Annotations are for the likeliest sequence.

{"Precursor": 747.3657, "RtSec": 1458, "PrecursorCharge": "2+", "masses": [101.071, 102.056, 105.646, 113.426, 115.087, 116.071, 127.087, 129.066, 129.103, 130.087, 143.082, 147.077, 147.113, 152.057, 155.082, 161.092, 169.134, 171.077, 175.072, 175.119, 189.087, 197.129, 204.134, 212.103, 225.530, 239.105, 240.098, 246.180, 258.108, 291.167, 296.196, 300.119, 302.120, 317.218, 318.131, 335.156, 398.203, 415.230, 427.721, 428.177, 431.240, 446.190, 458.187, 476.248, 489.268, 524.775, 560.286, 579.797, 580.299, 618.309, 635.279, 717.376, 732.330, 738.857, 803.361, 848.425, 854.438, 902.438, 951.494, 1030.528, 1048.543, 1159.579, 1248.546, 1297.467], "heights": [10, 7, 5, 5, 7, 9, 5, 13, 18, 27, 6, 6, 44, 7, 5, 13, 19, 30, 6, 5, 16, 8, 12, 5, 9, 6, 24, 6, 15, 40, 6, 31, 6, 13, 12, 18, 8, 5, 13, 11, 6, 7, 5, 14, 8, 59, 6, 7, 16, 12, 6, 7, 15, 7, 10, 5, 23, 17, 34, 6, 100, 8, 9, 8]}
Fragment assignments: {"y1 +K": 147.113, "y2 +V": 246.180, "y3 +A": 317.218, "y5 +GD": 489.268, "y6 +E": 618.309, "y7 +V": 717.376, "y8 +H": 854.438, "y8(2+)": 427.721, "y9 +P": 951.494, "y9(2+)": 476.248, "y10 +P": 1048.543, "y10(2+)": 524.775, "b2 +ST": 189.087, "b3 +E": 318.131, "b4 +Q": 446.190, "b12": 1248.546, "y1-18": 129.103, "y1-17": 130.087, "y10-18": 1030.528, "y11-17": 1159.579, "y11-18(2+)": 579.797, "b2-18": 171.077, "b3-18": 300.119, "b4-18": 428.177, "a2": 161.092, "prec-17(2+)": 738.857, "int EQ-18": 240.098, "int EQ": 258.108, "int PPHV": 431.240, "int PPHVE": 560.286, "int PHVEGD": 635.279, "Q immonium": 101.071, "E immonium": 102.056}
Peptide call: STEQPPHVEGDAVK
Match confidence: very strong, 99%
Mods: none; Molecular formula: C63H100N18O24; Calculated monoisotopic mass: 1492.7158 Da; Mass error: +0.7 ppm; Explained intensity: 67%; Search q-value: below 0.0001; Observed mass: 1492.717 Da; Order not fixed by the main ion series: S1-T2, G10-D11

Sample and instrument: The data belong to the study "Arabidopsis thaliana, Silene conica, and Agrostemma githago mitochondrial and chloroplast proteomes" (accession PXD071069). Conditions of this sample: organism: Arabidopsis thaliana; strain: Col-0; material: purified chloroplasts from rosette leaves; time: about 9 weeks after sowing; medium: potting mix, short day (10 h light); extract: PreOmics iST lysis, S-trap tryptic digest. Digestion: trypsin. Spectra were recorded on Q Exactive HF using HCD fragmentation.